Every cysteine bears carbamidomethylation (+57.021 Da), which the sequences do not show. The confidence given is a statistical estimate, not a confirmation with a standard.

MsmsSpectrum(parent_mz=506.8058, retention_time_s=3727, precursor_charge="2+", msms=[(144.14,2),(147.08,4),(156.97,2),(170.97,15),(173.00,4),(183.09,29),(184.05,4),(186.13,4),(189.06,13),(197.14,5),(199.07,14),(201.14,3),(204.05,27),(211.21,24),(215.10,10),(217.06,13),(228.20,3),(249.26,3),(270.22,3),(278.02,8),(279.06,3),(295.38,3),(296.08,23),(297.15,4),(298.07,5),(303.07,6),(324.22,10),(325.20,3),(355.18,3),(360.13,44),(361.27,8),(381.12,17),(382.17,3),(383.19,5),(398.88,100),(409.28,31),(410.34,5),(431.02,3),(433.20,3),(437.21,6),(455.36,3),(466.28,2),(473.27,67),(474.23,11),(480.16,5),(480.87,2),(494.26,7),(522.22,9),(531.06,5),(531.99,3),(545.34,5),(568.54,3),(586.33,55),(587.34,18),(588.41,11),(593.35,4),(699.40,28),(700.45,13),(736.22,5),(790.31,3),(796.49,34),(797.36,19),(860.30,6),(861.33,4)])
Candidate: ESPLIIGVGK
Estimated confidence: 99%
Chemical formula: C46H81N11O14 | Theoretical neutral mass: 1011.5964 Da | Explained intensity: 68% | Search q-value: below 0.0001 | From protein: Glutamine--fructose-6-phosphate aminotransferase [isomerizing] (glmS, D6GSZ2) | Precursor neutral mass: 1011.597 Da | Order not shown by the fragments: E1-S2
Fragment annotation: 147.08: y_1; 204.05: y_2; 303.07: y_3; 360.13: y_4; 473.27: y_5; 586.33: y_6; 699.40: y_7; 796.49: y_8; 398.88: y_8^2; 217.06: b_2; 186.13: y_2-H2O; 199.07: b_2-H2O; 296.08: b_3-H2O; 409.28: b_4-H2O; 522.22: b_5-H2O; 189.06: a_2; 361.27: y_4 isotope; 410.34: b_4-H2O isotope; 474.23: y_5 isotope; 587.34: y_6 isotope; 700.45: y_7 isotope; 797.36: y_8 isotope

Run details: The sample under study is from Filifactor alocis. Sample conditions: material: cells; medium: fastidious anaerobe agar; time: 3 days; extract: tryptic digest (PreOmics iST). Proteolytic enzyme: trypsin. How were the spectra acquired? On Orbitrap Fusion, using HCD. MS2 resolution: low (0.5 m/z tolerance).